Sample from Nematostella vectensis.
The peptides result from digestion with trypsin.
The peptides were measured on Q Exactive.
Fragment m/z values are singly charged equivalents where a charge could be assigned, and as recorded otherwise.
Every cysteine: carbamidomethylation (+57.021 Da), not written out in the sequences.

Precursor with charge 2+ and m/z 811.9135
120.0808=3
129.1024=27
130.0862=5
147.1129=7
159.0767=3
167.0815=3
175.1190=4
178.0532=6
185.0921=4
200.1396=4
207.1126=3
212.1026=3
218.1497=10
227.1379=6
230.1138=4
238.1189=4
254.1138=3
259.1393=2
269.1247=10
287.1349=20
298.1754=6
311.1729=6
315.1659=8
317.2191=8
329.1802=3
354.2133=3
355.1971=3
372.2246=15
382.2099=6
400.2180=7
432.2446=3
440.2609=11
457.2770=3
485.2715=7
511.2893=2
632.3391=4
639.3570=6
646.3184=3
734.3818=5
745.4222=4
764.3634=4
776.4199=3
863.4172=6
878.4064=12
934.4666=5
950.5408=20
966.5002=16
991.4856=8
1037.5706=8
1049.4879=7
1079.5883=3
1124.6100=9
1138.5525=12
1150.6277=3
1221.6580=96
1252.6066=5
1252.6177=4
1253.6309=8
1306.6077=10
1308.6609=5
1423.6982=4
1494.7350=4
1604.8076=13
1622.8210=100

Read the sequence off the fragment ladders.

For the precursor at m/z 811.9135 in charge state 2+, the neutral mass is 1621.812 Da.

Stepping through the y ions from the C-terminus, beginning from water plus a proton (19.018):
y1 147.1129: +128.0951 = K
y2 218.1497: +71.0368 = A
y3 317.2191: +99.0694 = V
y4 432.2446: +115.0255 = D
y 764.3634: +332.1188 = an unread stretch
y 878.4064: +114.0430 = N
y 991.4856: +113.0792 = L/I
y 1138.5525: +147.0669 = F
y 1308.6609: +170.1084 = a gap, perhaps A + V, or G + L/I
y 1423.6982: +115.0373 = D
y 1494.7350: +71.0368 = A
MH+ exceeds the last y ion by 128.08, corresponding to K

In the b series, reading runs from the N-terminus and begins at a proton (1.007):
b2 200.1396: +199.1323 = a gap, perhaps A + K
b3 315.1659: +115.0263 = D
b5 485.2715: +170.1056 = a gap, perhaps A + V, or G + L/I
b6 632.3391: +147.0676 = F
b7 745.4222: +113.0831 = L/I
b 1306.6077: +561.1855 = an unread stretch
Whole peptide (MH+, less water) minus the last b ion: 298.20 = an unread stretch

Putting the steps together: KAD<170.1056>FLN<332.1188>DVAK. This is not a full sequence. L = Leu or Ile.

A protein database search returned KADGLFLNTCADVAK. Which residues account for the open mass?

GL weighs 170.106, for the gap of 170.1056.
TC[Carbamidomethyl]A weighs 332.115, for the gap of 332.1188.
Peptide mass: 1621.813 Da (calculated).

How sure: 0.99
Fragment matches: immonium F 120.0808, y1-H2O 129.1024, y1-NH3 130.0862, y1 147.1129, b2 200.1396, y2 218.1497, internal LNT-H2O 311.1729, b3 315.1659, y3 317.2191, internal LNT 329.1802, y4 432.2446, a5 457.2770, b5 485.2715, b6 632.3391, y12-NH3 2+ 646.3184, b7 745.4222, y7 764.3634, y8 878.4064, y9 991.4856, y10 1138.5525, b12 1306.6077, y12 1308.6609, y13 1423.6982, y14 1494.7350, p 1622.8210